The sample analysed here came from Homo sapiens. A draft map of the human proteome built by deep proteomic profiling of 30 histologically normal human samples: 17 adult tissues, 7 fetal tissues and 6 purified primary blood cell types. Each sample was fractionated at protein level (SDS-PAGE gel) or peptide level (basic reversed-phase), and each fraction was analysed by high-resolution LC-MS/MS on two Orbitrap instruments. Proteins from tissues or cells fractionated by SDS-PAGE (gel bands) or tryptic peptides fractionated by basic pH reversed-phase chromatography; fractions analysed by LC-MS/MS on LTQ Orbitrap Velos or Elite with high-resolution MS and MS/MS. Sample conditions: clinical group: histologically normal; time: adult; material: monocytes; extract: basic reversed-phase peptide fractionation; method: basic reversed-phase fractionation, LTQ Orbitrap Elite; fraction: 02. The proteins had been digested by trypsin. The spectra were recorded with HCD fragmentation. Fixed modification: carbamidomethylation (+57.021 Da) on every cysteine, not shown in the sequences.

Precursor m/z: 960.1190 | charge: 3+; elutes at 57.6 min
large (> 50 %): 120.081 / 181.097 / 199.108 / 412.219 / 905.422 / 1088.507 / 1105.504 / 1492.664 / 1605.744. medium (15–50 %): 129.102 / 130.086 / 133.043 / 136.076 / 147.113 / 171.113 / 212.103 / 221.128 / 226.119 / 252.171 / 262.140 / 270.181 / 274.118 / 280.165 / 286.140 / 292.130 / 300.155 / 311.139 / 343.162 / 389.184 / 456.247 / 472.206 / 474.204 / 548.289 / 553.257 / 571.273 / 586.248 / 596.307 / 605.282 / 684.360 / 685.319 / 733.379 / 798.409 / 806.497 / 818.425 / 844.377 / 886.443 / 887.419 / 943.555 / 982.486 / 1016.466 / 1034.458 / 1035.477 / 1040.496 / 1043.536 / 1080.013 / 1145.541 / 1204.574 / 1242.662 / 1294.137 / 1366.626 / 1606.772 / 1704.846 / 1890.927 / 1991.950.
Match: (carb)-TFPTVNPSTGEVICQVAEGDKEDVDK
Assignment confidence: confident, 99%
Intensity explained: 71%
From protein: Aldehyde dehydrogenase, mitochondrial (ALDH2, P05091)
Position in protein: 53-78
Species: Homo sapiens
Observed mass: 2877.335 Da
Residues the ladder does not order: T1-F2, T4-V5, P7-S8, T9-V12, C14-Q15, G19-D20, E22-V24
Marked peaks:
imm F: 120.081
y1-H2O: 129.102
y1-NH3: 130.086
imm C(cam): 133.043
y1: 147.113
int VA: 171.113
int PT-H2O: 181.097
int PT: 199.108
int NP: 212.103
y2: 262.140
b2-H2O: 274.118
int PST: 286.140
b2: 292.130
int VAE: 300.155
int PSTG: 343.162
b3: 389.184
int PTVN: 412.219
int PSTGE: 472.206
y10^2+: 553.257
int PSTGEV: 571.273
int PTVNPS: 596.307
y5: 605.282
b6-H2O: 685.319
y6: 733.379
b8: 887.419
y8: 905.422
y9-H2O: 1016.466
y9: 1034.458
y20-NH3^2+: 1080.013
y20^2+: 1088.507
y10: 1105.504
y21^2+: 1145.541
y11: 1204.574
y24^2+: 1294.137
b25^2+: 1366.626
y13: 1492.664
y14: 1605.744
y18: 1991.950